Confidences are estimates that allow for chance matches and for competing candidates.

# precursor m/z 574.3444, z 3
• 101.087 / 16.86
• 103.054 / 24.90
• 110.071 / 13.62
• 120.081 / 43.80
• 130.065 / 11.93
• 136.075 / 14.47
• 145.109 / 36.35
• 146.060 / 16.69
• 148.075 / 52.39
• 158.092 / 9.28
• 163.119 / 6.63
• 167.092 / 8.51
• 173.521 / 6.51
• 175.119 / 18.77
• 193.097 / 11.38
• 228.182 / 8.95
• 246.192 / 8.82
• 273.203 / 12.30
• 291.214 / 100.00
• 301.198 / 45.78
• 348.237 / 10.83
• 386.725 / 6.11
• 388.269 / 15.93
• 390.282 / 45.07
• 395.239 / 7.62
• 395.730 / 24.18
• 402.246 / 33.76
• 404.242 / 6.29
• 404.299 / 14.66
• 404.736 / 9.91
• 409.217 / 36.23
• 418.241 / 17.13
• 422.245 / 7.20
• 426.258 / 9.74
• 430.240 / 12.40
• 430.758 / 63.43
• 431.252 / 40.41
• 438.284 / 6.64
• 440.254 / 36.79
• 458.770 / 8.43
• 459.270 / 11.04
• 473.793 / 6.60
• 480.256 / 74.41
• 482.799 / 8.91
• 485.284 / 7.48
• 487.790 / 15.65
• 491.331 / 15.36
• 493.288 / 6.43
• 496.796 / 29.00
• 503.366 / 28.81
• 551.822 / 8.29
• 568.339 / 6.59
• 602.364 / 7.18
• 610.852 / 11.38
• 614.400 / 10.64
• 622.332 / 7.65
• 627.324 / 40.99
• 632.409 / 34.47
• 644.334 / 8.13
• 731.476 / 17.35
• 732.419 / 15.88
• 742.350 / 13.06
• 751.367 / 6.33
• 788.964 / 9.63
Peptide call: (itraq4)-ISQK(itraq4)DIEQSIK(itraq4) - almost certain
PTMs: an iTRAQ 4-plex tag on the N-terminus, an iTRAQ 4-plex tag on K4 and an iTRAQ 4-plex tag on K11
Formula: C67[13C]9H133N18[15N]3O23
Monoisotopic mass: 1720.0096 Da
Precursor error: +1.0 ppm
Share of listed intensity explained: 22%
From protein: Annexin A4 (ANXA4, P09525)
Location: 215-225
Taxon: Homo sapiens
Observed mass: 1720.011 Da
Order not shown by the fragments: S2-D5, I6-E7
Labelled peaks: whole tag at 145.11, y1-H2O at 273.20, y1 at 291.21, y2 at 404.30, b5-NH3²⁺ at 422.25, b5²⁺ at 430.76, y3 at 491.33, b7²⁺ at 551.82, parent-H2O³⁺ at 568.34, y4-NH3 at 602.36, y10²⁺ at 732.42

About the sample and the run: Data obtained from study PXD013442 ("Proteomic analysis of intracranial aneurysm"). Organism(s): Homo sapiens. Experimental condition: material: brain vessel tissue; groups in itraq mix: control and three intracranial aneurysm subgroups (pooled). Proteolysis was carried out with trypsin. Spectra were recorded on LTQ Orbitrap using HCD fragmentation.